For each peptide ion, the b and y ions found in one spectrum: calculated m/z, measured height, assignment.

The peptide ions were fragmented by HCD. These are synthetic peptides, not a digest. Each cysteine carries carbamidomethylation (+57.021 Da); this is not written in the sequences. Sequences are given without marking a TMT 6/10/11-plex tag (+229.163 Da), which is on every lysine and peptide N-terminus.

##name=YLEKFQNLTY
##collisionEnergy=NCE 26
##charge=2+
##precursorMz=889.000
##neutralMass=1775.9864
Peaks
747.940: 100 <b8^2>
798.464: 95 <b9^2>
691.398: 46 <b7^2>
634.376: 22 <b6^2>
1142.641: 11 <y7>
635.360: 10 <b3>
1384.767: 10 <y9>
393.234: 8 <b1>
506.318: 8 <b2>
1267.745: 7 <b6>
992.618: 6 <b4>
1271.683: 6 <y8>
570.347: 5 <b5^2>
1139.687: 5 <b5>
1381.788: 3 <b7>
1494.872: 3 <b8>
283.129: 2 <y2>
END

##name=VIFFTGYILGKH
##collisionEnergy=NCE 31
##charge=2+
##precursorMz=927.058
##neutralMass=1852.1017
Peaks
849.523: 100 <b11^2>
329.239: 79 <b1>
442.323: 52 <b2>
589.391: 40 <b3>
570.356: 34 <y3>
683.440: 29 <y4>
736.460: 25 <b4>
1411.794: 23 <y10>
1524.878: 23 <y11>
1117.657: 22 <y8>
1016.609: 21 <y7>
837.507: 20 <b5>
1264.725: 18 <y9>
796.524: 16 <y5>
1170.676: 15 <b8>
1283.760: 15 <b9>
1057.592: 14 <b7>
894.529: 12 <b6>
513.335: 9 <y2>
762.942: 7 <y11^2>
959.588: 7 <y6>
156.077: 6 <y1>
632.866: 3 <y9^2>
END

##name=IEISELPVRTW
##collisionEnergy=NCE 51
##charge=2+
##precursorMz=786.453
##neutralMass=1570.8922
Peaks
472.297: 100 <b2>
801.456: 59 <b5>
585.381: 52 <b3>
672.413: 49 <b4>
343.254: 44 <b1>
914.540: 12 <b6>
205.097: 11 <y1>
306.145: 11 <y2>
771.451: 11 <y6>
658.367: 9 <y5>
462.246: 4 <y3>
1229.652: 3 <y10>
END

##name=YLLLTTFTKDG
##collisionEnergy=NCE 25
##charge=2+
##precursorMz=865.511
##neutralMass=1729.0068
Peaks
827.995: 100 <b10^2>
619.402: 45 <b3>
998.536: 40 <y7>
732.486: 39 <b4>
506.318: 37 <b2>
770.481: 35 <b9^2>
393.234: 30 <b1>
1111.620: 28 <y8>
897.488: 24 <y6>
1224.704: 20 <y9>
833.533: 19 <b5>
796.440: 16 <y5>
649.372: 15 <y4>
1337.788: 14 <y10>
934.581: 10 <b6>
548.324: 9 <y3>
1081.650: 3 <b7>
1182.697: 3 <b8>
END

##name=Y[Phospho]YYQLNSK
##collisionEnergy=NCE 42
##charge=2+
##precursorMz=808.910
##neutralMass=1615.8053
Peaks
473.200: 100 <b1>
636.263: 47 <b2>
463.308: 41 <y2>
577.351: 39 <y3>
927.385: 36 <b4>
376.276: 34 <y1>
799.327: 34 <b3>
690.435: 27 <y4>
818.493: 11 <y5>
981.557: 8 <y6>
1040.469: 7 <b5>
1144.620: 5 <y7>
1154.512: 5 <b6>
END

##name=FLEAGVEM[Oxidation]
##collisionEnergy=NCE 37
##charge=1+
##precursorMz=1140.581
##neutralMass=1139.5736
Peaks
619.365: 100 <b3>
377.239: 77 <b1>
747.424: 77 <b5>
490.323: 53 <b2>
690.402: 44 <b4>
846.492: 29 <b6>
975.535: 11 <b7>
166.053: 2 <y1>
295.096: 1 <y2>
END

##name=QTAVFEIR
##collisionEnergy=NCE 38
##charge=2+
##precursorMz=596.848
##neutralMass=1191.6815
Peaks
288.203: 100 <y2>
175.119: 55 <y1>
629.382: 44 <b4>
905.493: 29 <b6>
530.314: 28 <b3>
358.229: 25 <b1>
776.450: 21 <b5>
835.467: 13 <y7>
459.276: 12 <b2>
734.420: 6 <y6>
564.314: 4 <y4>
663.382: 4 <y5>
417.246: 2 <y3>
END

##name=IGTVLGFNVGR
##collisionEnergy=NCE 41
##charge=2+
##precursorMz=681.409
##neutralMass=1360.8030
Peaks
770.497: 100 <b6>
600.392: 94 <b4>
1019.563: 93 <y10>
175.119: 81 <y1>
501.323: 75 <b3>
343.254: 51 <b1>
713.476: 50 <b5>
1031.609: 35 <b8>
400.276: 32 <b2>
649.342: 32 <y6>
762.426: 32 <y7>
917.566: 27 <b7>
232.140: 22 <y2>
331.209: 20 <y3>
861.494: 20 <y8>
445.252: 14 <y4>
962.542: 14 <y9>
592.320: 10 <y5>
1130.677: 3 <b9>
END

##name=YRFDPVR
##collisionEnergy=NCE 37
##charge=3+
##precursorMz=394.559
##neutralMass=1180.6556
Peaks
371.240: 100 <y3>
406.219: 83 <b4^2>
175.119: 58 <y1>
275.171: 26 <b2^2>
393.234: 11 <b1>
274.187: 8 <y2>
454.745: 8 <b5^2>
395.222: 6 <y6^2>
186.124: 5 <y3^2>
348.705: 5 <b3^2>
633.336: 4 <y5>
486.267: 3 <y4>
696.403: 2 <b3>
END